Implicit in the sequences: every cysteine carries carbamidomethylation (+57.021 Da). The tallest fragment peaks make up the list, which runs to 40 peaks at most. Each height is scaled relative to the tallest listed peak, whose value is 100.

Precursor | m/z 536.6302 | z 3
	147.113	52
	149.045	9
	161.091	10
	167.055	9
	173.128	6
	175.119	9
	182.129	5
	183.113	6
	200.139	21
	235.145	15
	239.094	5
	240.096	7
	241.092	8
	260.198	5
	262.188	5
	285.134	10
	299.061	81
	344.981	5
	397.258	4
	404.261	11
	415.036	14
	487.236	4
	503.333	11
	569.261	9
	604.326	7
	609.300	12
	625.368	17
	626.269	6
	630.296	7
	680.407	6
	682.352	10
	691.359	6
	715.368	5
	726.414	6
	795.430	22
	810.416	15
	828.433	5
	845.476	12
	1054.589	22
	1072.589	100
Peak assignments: 147.113 is y1+; 260.198 is y2+; 397.258 is y3+; 625.368 is y5+; 726.414 is y6+; 691.359 is y12++; 680.407 is b6+; 795.430 is b7+; 682.352 is y12-H2O++
Hits:
- IIRAPEDSTVEHIK (prob. 99%)
Formula: C70H118N20O23 | Theoretical neutral mass: 1606.8679 Da | Backbone bonds with an ion: 8 of 13 | Protein's organism: Caenorhabditis elegans | Order not fixed by the main ion series: R3-E6, V10-E11

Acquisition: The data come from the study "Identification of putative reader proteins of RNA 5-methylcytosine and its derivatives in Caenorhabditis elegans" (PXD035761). The sample derives from Caenorhabditis elegans. Recorded for this sample: material: whole worm lysate, RNA bait pulldown; time: gravid adult; medium: NGM plates with E. coli HB101. Enzyme: trypsin. The instrument in this experiment was Q Exactive. Fragments with a clear isotope pattern were recalculated as singly charged ions.